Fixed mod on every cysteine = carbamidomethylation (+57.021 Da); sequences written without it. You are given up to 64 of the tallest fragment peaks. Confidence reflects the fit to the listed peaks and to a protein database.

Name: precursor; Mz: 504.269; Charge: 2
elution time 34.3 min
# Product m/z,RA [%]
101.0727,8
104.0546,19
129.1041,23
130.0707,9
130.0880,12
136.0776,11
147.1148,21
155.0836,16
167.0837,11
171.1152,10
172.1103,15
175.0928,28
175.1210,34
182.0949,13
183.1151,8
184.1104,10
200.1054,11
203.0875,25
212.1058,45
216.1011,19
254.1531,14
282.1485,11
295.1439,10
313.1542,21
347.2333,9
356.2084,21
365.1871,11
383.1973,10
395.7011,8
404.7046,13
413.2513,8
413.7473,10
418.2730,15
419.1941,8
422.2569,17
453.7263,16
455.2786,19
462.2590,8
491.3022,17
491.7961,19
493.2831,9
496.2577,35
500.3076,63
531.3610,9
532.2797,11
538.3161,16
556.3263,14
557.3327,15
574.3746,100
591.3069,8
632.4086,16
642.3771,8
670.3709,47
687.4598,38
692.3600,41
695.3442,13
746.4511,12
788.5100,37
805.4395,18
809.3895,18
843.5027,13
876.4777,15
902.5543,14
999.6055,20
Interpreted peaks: 147.1148 (y1 +K), 462.2590 (y4 +SEV), 591.3069 (y5 +E), 692.3600 (y6 +T), 805.4395 (y7 +I), 876.4777 (y8 +A), 203.0875 (b2 +MA), 129.1041 (y1-H2O), 130.0880 (y1-NH3), 175.0928 (a2), 104.0546 (imm M)
Candidate: MAITESEVK 90%
Modified residues: none | Molecular formula: C42H74N10O16S | Cleavages seen: 6 of 8 | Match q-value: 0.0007 | Protein match: Aspartyl/glutamyl-tRNA(Asn/Gln) amidotransferase subunit C (gatC, A0AAW8R964) | Location: 1-9 | Taxon: Carnobacterium divergens | Observed mass: 1006.523 Da | Order not fixed by the main ion series: S6-V8
Likely co-fragmented peptide: RQAVTNPNTIASIK (3+), giving 347.2333 (y3), 356.2084 (b3), 418.2730 (y4), 455.2786 (b4), 556.3263 (b5), 632.4086 (y6), 670.3709 (b6), 746.4511 (y7), 843.5027 (y8)

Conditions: Experimental condition: material: bacterial cells; medium: meat simulation medium; time: exponential growth phase. Digested with trypsin. The instrument was Q Exactive HF-X, and the fragmentation method was HCD.